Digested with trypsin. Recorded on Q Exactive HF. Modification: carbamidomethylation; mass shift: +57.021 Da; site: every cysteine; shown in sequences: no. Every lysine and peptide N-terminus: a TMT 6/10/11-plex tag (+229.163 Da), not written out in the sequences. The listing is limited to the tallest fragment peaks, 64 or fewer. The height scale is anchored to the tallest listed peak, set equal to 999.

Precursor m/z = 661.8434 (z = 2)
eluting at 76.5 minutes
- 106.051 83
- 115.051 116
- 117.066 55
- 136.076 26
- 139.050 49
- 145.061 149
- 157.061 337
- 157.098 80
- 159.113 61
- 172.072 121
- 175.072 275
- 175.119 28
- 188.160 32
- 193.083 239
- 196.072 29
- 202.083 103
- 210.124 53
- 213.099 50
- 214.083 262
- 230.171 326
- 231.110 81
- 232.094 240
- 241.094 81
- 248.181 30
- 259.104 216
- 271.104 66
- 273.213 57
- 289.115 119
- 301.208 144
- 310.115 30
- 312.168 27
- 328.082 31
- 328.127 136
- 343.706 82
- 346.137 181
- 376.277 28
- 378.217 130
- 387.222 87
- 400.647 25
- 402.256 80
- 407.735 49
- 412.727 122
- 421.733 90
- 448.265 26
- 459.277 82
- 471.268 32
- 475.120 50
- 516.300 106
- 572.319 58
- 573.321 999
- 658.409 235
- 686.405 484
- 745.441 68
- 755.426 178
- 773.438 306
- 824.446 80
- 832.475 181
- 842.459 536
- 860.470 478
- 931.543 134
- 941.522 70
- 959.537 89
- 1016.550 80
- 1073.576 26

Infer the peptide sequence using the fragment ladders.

For the precursor at m/z 661.8434 in charge state 2+, the neutral mass is 1321.672 Da.

b series (read from the N-terminus; start 1.007, a proton):
b1 301.208: +300.201 = A with the terminal +229.16
b2 402.256: +101.048 = T
b3 459.277: +57.021 = G
b4 516.300: +57.023 = G
b5 573.321: +57.021 = G
b6 686.405: +113.084 = L/I
b7 773.438: +87.033 = S
b8 860.470: +87.032 = S
b9 959.537: +99.067 = V
b? 1073.576: +114.039 = perhaps N, or G + G
Beyond the last b ion, up to the whole peptide (MH+, less water): 231.09 = a stretch that the mass alone does not identify

Partial sequence: ATGGGLSSV[114.039][231.09]. Leu and Ile weigh the same, so both are written L.

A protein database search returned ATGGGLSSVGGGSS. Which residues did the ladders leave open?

114.039 = GG (calculated 114.043)
231.09 = GSS (calculated 231.086)
Peptide mass: 1321.668 Da (calculated).

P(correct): 0.99
Annotated peaks:
ion	m/z
y1	106.051
y2	193.083
b1	301.208
b2	402.256
b3	459.277
b4	516.300
b5	573.321
b6	686.405
b7	773.438
b8	860.470
b9	959.537
b11	1073.576
y2-H2O	175.072
y3-H2O	232.094
y4-H2O	289.115
y5-H2O	346.137
b7-H2O	755.426
b8-H2O	842.459
b9-H2O	941.522
a1	273.213
a6	658.409
a7	745.441
a8	832.475
a9	931.543
internal GG	115.051
internal GS-CO	117.066
internal GS	145.061
internal VG	157.098
internal GGG	172.072
internal GGS	202.083
internal GGGS	259.104
internal LSSV	387.222
cleaved tag	230.171